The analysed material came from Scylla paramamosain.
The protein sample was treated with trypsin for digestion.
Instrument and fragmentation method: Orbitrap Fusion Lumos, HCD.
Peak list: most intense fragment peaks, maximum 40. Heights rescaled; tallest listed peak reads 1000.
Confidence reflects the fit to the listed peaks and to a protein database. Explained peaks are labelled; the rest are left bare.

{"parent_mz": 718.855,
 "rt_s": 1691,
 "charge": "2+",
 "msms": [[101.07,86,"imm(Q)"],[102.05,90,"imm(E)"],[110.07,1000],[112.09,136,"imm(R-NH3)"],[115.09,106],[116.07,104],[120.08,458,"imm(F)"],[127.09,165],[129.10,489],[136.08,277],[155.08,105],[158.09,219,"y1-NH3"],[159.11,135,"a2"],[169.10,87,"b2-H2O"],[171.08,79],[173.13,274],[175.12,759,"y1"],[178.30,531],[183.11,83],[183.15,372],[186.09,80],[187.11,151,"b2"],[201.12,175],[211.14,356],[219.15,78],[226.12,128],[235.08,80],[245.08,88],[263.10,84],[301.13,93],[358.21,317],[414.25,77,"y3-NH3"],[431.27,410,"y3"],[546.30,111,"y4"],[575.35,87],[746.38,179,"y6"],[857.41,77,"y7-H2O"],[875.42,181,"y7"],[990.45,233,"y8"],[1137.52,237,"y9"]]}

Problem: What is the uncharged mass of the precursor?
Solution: Using (m/z − 1.00728) × 2, the mass is 1435.695 Da.

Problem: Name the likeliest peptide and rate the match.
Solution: VSIFDEAEDKQR (very strong)

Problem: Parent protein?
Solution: Epidermal cell surface receptor (O3P69_006595, A0AAW0U3A4), residues 357 to 368.

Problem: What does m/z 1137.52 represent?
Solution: The ion y9 gives the peak at m/z 1137.52; it corresponds to the last 9 residues (FDEAEDKQR), charge 1+.